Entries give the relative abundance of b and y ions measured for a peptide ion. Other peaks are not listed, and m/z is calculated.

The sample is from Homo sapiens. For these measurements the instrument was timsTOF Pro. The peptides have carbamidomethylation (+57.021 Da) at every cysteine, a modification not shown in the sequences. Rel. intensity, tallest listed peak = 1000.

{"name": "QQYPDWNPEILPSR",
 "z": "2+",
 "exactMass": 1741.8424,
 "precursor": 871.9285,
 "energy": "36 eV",
 "mzs": [257.124, 359.204, 420.188, 472.288, 585.372, 811.467, 925.510, 932.390, 1029.443, 1111.589, 1226.616, 1323.669, 1384.653],
 "intensities": [932, 886, 705, 795, 735, 1000, 583, 417, 76, 682, 288, 492, 212],
 "label": ["b(2)", "y(3)", "b(3)", "y(4)", "y(5)", "y(7)", "y(8)", "b(7)", "b(8)", "y(9)", "y(10)", "y(11)", "b(11)"]}

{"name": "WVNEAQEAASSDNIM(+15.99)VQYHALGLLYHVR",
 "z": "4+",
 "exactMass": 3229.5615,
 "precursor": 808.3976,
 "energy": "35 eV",
 "mzs": [411.246, 429.253, 529.241, 574.310, 589.843, 600.278, 687.394, 728.336, 735.404, 784.938, 857.379, 857.499, 858.456, 914.998, 928.416, 970.583, 1029.533, 1041.620, 1073.049, 1086.485, 1116.565, 1152.084, 1178.679, 1187.602],
 "intensities": [601, 667, 761, 297, 674, 319, 572, 283, 732, 725, 1000, 449, 696, 804, 435, 384, 471, 65, 246, 254, 550, 862, 413, 630],
 "label": ["y(3)", "y(7)²⁺", "b(4)", "y(4)", "y(10)²⁺", "b(5)", "y(5)", "b(6)", "y(12)²⁺", "y(13)²⁺", "b(7)", "y(7)", "y(14)²⁺", "y(15)²⁺", "b(8)", "y(8)", "y(17)²⁺", "y(9)", "y(18)²⁺", "b(10)", "y(19)²⁺", "y(20)²⁺", "y(10)", "y(21)²⁺"]}

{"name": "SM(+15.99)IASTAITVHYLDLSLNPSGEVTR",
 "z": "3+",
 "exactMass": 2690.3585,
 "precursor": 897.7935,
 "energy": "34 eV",
 "mzs": [348.159, 419.196, 486.759, 506.228, 530.275, 586.817, 607.276, 648.331, 678.313, 702.863, 745.384, 760.377, 782.404, 816.919, 859.427, 860.435, 892.444, 900.468, 916.977, 950.992, 972.511, 973.998, 1007.534, 1093.576, 1094.551, 1128.572, 1137.092, 1159.073, 1172.611, 1400.738],
 "intensities": [602, 1000, 664, 299, 441, 450, 365, 403, 303, 360, 919, 57, 265, 555, 251, 498, 664, 555, 630, 223, 190, 341, 441, 531, 142, 479, 716, 237, 384, 171],
 "label": ["b(3)", "b(4)", "y(9)²⁺", "b(5)", "y(10)²⁺", "y(11)²⁺", "b(6)", "y(6)", "b(7)", "b(13)²⁺", "y(7)", "b(14)²⁺", "y(14)²⁺", "b(15)²⁺", "y(8)", "b(16)²⁺", "b(9)", "y(16)²⁺", "b(17)²⁺", "y(17)²⁺", "y(9)", "b(18)²⁺", "y(18)²⁺", "y(20)²⁺", "b(21)²⁺", "b(11)", "y(21)²⁺", "b(22)²⁺", "y(22)²⁺", "y(13)"]}

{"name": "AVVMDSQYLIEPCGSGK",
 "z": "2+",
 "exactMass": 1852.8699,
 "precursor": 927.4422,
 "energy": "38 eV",
 "mzs": [270.181, 401.222, 516.249, 603.281, 605.271, 731.339, 734.314, 894.403, 960.482, 1007.487, 1120.571, 1123.545],
 "intensities": [641, 359, 485, 456, 961, 524, 718, 1000, 194, 456, 883, 447],
 "label": ["b(3)", "b(4)", "b(5)", "b(6)", "y(6)", "b(7)", "y(7)", "b(8)", "y(9)", "b(9)", "b(10)", "y(10)"]}

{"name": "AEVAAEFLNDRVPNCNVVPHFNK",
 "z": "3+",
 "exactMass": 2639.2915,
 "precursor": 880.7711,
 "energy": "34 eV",
 "mzs": [201.087, 300.155, 371.193, 371.206, 442.230, 557.777, 571.272, 608.801, 642.336, 663.325, 718.341, 741.404, 831.425, 843.899, 848.423, 905.444, 961.986, 1035.521, 1100.042, 1135.560, 1171.079, 1216.596, 1220.613, 1247.600, 1526.760],
 "intensities": [993, 559, 1000, 572, 166, 876, 69, 531, 524, 559, 435, 621, 372, 821, 648, 669, 627, 579, 393, 1000, 531, 352, 538, 676, 255],
 "label": ["b(2)", "b(3)", "b(4)", "y(6)²⁺", "b(5)", "y(9)²⁺", "b(6)", "b(11)²⁺", "y(5)", "y(11)²⁺", "b(7)", "y(6)", "b(8)", "b(15)²⁺", "y(14)²⁺", "y(15)²⁺", "y(16)²⁺", "y(17)²⁺", "y(18)²⁺", "y(19)²⁺", "y(20)²⁺", "b(11)", "y(21)²⁺", "b(22)²⁺", "b(14)"]}